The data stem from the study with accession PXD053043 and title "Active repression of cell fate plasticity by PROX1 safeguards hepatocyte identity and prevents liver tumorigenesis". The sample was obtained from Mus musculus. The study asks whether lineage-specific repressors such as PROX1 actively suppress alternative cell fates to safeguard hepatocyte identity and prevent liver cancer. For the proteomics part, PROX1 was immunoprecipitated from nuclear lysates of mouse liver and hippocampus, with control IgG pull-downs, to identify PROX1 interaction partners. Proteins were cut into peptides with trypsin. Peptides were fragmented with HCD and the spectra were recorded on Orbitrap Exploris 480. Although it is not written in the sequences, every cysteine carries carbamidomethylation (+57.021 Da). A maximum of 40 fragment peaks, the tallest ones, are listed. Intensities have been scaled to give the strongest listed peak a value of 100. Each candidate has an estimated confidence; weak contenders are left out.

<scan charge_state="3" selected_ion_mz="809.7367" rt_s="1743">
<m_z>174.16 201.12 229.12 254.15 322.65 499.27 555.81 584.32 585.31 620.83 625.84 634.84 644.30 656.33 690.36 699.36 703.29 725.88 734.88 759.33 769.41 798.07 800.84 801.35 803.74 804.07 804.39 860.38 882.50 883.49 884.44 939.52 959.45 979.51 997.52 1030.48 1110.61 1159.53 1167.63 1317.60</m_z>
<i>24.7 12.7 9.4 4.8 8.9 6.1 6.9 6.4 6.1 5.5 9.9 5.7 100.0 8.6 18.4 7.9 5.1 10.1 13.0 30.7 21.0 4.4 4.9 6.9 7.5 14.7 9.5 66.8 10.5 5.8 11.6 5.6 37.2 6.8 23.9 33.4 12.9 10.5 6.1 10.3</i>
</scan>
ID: EVPKETEAILGTEAVTDPGGEER, high
PTMs: none; Molecular formula: C102H167N27O41; Intensity explained: 81%; Protein match: pre-rRNA 2'-O-ribose RNA methyltransferase FTSJ3 (Ftsj3, Q9DBE9); Position in protein: 582-604; Termini: one end was not made by the enzyme
Explained peaks:
644.30 → y6
860.38 → y8
959.45 → y9
1030.48 → y10
759.33 → y7
997.52 → b9
690.36 → b13-H2O²⁺
804.07 → precursor-NH3³⁺
734.88 → b14²⁺
1110.61 → b10
201.12 → a2
884.44 → b8
1159.53 → y11
1317.60 → y13
725.88 → b14-H2O²⁺
625.84 → b12-H2O²⁺
229.12 → b2
322.65 → y6²⁺
656.33 → internal PKETEA
699.36 → b13²⁺
803.74 → precursor-H2O³⁺
555.81 → b10²⁺
979.51 → b9-H2O
584.32 → b11²⁺
499.27 → b9²⁺
1167.63 → b11
634.84 → b12²⁺